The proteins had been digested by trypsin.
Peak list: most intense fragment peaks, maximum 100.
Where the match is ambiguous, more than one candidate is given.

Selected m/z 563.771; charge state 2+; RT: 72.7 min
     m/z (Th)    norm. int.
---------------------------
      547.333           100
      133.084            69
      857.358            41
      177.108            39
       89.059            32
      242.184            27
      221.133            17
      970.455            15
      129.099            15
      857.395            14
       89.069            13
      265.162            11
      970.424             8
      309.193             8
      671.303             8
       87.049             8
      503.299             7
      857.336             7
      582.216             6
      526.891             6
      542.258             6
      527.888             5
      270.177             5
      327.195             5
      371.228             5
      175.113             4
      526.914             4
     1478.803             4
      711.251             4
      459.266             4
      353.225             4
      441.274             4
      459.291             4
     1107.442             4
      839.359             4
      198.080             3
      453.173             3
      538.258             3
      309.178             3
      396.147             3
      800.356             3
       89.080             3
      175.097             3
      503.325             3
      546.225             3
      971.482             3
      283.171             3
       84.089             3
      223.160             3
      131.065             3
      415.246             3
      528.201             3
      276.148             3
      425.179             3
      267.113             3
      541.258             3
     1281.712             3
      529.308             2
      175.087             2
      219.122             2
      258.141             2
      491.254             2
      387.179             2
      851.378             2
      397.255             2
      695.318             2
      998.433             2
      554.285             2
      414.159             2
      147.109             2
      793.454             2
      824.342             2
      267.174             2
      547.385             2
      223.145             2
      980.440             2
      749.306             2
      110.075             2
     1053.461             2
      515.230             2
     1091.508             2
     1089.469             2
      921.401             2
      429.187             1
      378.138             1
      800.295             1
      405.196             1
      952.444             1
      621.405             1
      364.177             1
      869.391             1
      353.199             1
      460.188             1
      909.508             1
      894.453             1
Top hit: (+57.02)-VLGEEHEEK [likely]
Observed mass: 1125.527 Da
Identified fragments: 242.184 (a2); 258.141 (y2-H2O); 270.177 (b2); 309.193 (b3-H2O); 405.196 (y3); 429.187 (y7²⁺); 542.258 (y4); 671.303 (y5); 800.356 (y6); 839.359 (y7-H2O); 851.378 (b7); 857.358 (y7); 952.444 (y8-H2O); 970.455 (y8); 980.440 (b8)